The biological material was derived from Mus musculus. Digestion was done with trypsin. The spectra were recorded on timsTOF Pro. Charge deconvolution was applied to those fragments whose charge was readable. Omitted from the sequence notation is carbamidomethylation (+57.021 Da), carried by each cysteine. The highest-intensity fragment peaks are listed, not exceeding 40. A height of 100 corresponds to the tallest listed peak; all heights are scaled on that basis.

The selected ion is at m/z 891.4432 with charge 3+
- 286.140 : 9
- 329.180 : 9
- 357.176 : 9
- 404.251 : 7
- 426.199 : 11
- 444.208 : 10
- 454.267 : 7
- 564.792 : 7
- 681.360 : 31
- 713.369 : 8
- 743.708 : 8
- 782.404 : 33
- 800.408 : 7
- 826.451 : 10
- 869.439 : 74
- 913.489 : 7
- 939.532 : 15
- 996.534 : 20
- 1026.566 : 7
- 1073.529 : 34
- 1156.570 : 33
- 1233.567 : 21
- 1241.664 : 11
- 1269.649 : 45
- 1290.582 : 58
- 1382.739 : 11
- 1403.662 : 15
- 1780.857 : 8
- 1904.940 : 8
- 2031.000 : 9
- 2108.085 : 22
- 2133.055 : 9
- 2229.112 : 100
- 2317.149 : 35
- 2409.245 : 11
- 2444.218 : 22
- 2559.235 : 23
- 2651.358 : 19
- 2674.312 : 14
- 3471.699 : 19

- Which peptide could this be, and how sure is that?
  IDGASPLDKVCLIGCGFSTGYGSAVK
Est. probability: 99%

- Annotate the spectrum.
    404.251 y4
  681.360 y7
  782.404 y8
  869.439 y9
  1073.529 y11
  1233.567 y12
  1290.582 y13
  1403.662 y14
  2229.112 y21
  2444.218 y24
  2559.235 y25
  286.140 b3
  357.176 b4
  444.208 b5
  996.534 b10
  1156.570 b11
  1269.649 b12
  1382.739 b13
  800.408 b15^2
  426.199 b5-H2O
  2031.000 b20-H2O
  329.180 a4
  1241.664 a12
  454.267 int(PLDK)
  713.369 int(PLDKVC)

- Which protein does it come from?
  Alcohol dehydrogenase 1 (Adh1, P00329), residues 161 to 186.

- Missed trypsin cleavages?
  1 missed, following K9.